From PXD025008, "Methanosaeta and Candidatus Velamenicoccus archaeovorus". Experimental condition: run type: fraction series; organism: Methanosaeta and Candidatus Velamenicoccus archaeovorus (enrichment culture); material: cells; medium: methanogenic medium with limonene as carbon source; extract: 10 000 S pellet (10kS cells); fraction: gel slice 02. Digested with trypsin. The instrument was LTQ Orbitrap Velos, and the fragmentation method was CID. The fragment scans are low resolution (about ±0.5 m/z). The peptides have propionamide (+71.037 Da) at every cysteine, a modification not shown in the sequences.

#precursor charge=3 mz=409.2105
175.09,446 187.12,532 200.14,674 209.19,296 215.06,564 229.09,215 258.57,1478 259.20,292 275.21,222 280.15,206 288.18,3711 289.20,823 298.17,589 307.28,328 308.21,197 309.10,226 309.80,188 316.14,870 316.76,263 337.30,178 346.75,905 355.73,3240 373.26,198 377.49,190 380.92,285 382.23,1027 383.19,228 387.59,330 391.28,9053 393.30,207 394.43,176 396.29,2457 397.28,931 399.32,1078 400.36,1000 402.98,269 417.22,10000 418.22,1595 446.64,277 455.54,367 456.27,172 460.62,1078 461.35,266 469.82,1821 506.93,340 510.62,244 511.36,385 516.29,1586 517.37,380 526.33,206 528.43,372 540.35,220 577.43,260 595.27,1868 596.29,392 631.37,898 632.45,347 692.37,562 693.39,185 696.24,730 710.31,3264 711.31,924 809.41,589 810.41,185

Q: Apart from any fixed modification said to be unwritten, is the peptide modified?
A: Modifications to report: none.

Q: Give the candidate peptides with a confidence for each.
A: GIHTGEDVELR, secure, 99%

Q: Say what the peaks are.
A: 175.09 [y1], 288.18 [y2], 417.22 [y3], 516.29 [y4], 258.57 [y4++], 631.37 [y5], 316.14 [y5++], 528.43 [y9++], 595.27 [b6], 298.17 [b6++], 710.31 [b7], 355.73 [b7++], 809.41 [b8], 469.82 [b9++], 526.33 [b10++], 399.32 [y3-H2O], 391.28 [b4-H2O], 396.29 [b8-H2O++], 460.62 [b9-H2O++], 280.15 [a3], 346.75 [b7-H2O++ or y9-H2O+++], 418.22 [y3 iso1], 517.37 [y4 iso1], 596.29 [b6 iso1], 632.45 [y5 iso1], 711.31 [b7 iso1], 810.41 [b8 iso1]

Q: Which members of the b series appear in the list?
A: b6, b7, b8, b9 and b10.

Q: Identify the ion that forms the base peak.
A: What appears at m/z 417.22 is y3, namely the last 3 residues (ELR), charge 1+.

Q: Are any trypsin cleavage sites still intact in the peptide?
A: There are none.

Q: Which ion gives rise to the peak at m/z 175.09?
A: m/z 175.09 = y1; the last residue (R), charge 1+.